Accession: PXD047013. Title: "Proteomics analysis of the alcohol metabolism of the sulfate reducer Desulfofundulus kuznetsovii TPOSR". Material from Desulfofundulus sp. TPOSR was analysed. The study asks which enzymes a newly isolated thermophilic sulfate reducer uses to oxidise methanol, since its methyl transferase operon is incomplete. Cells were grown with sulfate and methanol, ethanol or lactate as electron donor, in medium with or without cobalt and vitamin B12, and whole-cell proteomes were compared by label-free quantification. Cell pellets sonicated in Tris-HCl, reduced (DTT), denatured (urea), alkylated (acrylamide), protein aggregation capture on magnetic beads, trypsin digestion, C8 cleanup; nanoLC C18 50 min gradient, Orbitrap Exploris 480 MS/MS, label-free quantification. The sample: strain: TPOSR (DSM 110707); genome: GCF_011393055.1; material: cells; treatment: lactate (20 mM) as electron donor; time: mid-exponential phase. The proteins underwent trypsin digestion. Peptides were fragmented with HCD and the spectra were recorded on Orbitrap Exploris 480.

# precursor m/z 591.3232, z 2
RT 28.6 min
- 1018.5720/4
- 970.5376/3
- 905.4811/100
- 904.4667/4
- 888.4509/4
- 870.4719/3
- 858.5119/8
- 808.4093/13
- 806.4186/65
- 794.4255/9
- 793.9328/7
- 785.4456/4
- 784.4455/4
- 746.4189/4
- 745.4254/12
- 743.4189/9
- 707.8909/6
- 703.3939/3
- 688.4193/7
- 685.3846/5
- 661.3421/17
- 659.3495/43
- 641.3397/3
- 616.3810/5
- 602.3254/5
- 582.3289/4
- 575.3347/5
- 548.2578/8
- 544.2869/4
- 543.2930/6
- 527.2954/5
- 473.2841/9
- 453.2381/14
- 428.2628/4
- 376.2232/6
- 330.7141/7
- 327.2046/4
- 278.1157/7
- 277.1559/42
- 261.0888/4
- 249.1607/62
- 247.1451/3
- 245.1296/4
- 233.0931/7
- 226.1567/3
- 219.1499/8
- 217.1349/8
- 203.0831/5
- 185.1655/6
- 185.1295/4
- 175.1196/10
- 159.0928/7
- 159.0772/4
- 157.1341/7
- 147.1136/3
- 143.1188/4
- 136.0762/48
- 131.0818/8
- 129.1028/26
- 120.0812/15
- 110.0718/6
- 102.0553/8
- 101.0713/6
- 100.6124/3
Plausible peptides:
  YIVFGEGQIR, very high
Modifications: none
Formula: C55H84N14O15
Mass error: +6.6 ppm
Intensity explained: 59%
Precursor neutral mass: 1180.632 Da
Peak assignments:
- 1018.5720/4 [y9]
- 970.5376/3 [unknown]
- 905.4811/100 [y8]
- 904.4667/4 [unknown]
- 888.4509/4 [unknown]
- 870.4719/3 [unknown]
- 858.5119/8 [unknown]
- 808.4093/13 [unknown]
- 806.4186/65 [y7]
- 794.4255/9 [unknown]
- 793.9328/7 [unknown]
- 785.4456/4 [unknown]
- 784.4455/4 [unknown]
- 746.4189/4 [unknown]
- 745.4254/12 [unknown]
- 743.4189/9 [unknown]
- 707.8909/6 [unknown]
- 703.3939/3 [unknown]
- 688.4193/7 [unknown]
- 685.3846/5 [unknown]
- 661.3421/17 [unknown]
- 659.3495/43 [y6]
- 641.3397/3 [y6-H2O]
- 616.3810/5 [unknown]
- 602.3254/5 [y5]
- 582.3289/4 [unknown]
- 575.3347/5 [unknown]
- 548.2578/8 [unknown]
- 544.2869/4 [unknown]
- 543.2930/6 [unknown]
- 527.2954/5 [unknown]
- 473.2841/9 [y4]
- 453.2381/14 [unknown]
- 428.2628/4 [unknown]
- 376.2232/6 [b3]
- 330.7141/7 [unknown]
- 327.2046/4 [unknown]
- 278.1157/7 [unknown]
- 277.1559/42 [b2]
- 261.0888/4 [unknown]
- 249.1607/62 [a2]
- 247.1451/3 [internal VF]
- 245.1296/4 [unknown]
- 233.0931/7 [unknown]
- 226.1567/3 [unknown]
- 219.1499/8 [internal VF-CO]
- 217.1349/8 [unknown]
- 203.0831/5 [unknown]
- 185.1655/6 [unknown]
- 185.1295/4 [unknown]
- 175.1196/10 [y1]
- 159.0928/7 [unknown]
- 159.0772/4 [unknown]
- 157.1341/7 [unknown]
- 147.1136/3 [unknown]
- 143.1188/4 [unknown]
- 136.0762/48 [immonium Y]
- 131.0818/8 [unknown]
- 129.1028/26 [unknown]
- 120.0812/15 [immonium F]
- 110.0718/6 [unknown]
- 102.0553/8 [immonium E]
- 101.0713/6 [immonium Q]
- 100.6124/3 [unknown]